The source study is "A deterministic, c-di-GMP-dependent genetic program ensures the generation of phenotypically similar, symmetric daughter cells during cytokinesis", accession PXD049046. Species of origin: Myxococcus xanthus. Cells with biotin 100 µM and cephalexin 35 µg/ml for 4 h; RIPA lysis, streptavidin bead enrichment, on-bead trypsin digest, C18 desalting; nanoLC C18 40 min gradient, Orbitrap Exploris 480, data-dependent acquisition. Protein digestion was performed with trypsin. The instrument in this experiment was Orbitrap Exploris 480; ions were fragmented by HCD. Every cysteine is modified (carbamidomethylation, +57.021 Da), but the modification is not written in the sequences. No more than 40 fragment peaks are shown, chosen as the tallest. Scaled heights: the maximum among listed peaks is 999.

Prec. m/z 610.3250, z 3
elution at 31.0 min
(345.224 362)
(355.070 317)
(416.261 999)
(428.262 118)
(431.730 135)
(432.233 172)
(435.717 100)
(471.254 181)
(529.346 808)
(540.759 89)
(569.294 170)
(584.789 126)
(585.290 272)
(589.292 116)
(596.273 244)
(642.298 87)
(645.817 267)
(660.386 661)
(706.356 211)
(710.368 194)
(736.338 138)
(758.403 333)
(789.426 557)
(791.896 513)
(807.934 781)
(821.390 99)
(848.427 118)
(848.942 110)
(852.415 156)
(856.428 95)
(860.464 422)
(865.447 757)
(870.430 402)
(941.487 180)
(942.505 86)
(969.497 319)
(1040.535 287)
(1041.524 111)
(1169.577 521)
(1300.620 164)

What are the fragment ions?
y3 +AVR	345.224
y4 +A	416.261
y5 +L	529.346
y6 +M	660.386
y7 +E	789.426
y8 +A	860.464
y14^2	758.403
y15^2 +V	807.934
y16^2 +D	865.447
b8	870.430
b8^2	435.717
b9 +V	969.497
b10 +A	1040.535
b11 +E	1169.577
b11^2	585.290
b12 +M	1300.620
y9-17	942.505
b8-18	852.415
b12-17^2	642.298

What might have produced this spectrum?
VDVSRPESVAEMLAAVR (99%)

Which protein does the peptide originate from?
Polyketide synthase (BHS09_21215, A0AAE6KTE8), residues 1109 to 1125 (shared; other genes: 1).